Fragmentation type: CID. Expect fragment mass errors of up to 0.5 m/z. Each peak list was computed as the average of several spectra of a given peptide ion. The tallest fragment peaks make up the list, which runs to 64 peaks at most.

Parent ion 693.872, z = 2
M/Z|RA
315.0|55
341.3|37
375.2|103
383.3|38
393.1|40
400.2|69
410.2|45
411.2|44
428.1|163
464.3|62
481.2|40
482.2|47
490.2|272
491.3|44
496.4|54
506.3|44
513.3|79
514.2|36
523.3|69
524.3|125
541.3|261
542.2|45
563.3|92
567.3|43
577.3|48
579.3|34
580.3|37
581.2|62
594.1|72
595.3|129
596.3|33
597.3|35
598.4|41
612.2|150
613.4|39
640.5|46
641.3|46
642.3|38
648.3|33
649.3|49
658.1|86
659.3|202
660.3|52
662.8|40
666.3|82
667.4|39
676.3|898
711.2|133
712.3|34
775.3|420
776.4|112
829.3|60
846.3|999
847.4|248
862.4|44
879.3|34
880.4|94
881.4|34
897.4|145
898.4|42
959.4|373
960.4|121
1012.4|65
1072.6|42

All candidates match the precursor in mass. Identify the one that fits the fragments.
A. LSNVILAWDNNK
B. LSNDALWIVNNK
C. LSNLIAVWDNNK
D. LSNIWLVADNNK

C, sequence LSNLIAVWDNNK. Number of matched b and y ions: 10 for A, 5 for B, 15 for C and 10 for D.

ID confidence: firm
Fragment ions:
- b3, 315.0
- y3, 375.2
- a4, 400.2
- b4-H2O, 410.2
- b4, 428.1
- y4, 490.2
- y4 iso1, 491.3
- a5, 513.3
- b5-H2O, 523.3
- b5-NH3, 524.3
- b5, 541.3
- b5 iso1, 542.2
- b6-NH3, 595.3
- b6-NH3 iso1, 596.3
- b6, 612.2
- y5-H2O, 658.1
- y5-NH3, 659.3
- y5-NH3 iso1, 660.3
- y5, 676.3
- b7, 711.2
- b7 iso1, 712.3
- y6, 775.3
- y6 iso1, 776.4
- y7-NH3, 829.3
- y7, 846.3
- y7 iso1, 847.4
- b8-NH3, 880.4
- b8-NH3 iso1, 881.4
- b8, 897.4
- b8 iso1, 898.4
- y8, 959.4
- y8 iso1, 960.4
- b9, 1012.4
- y9, 1072.6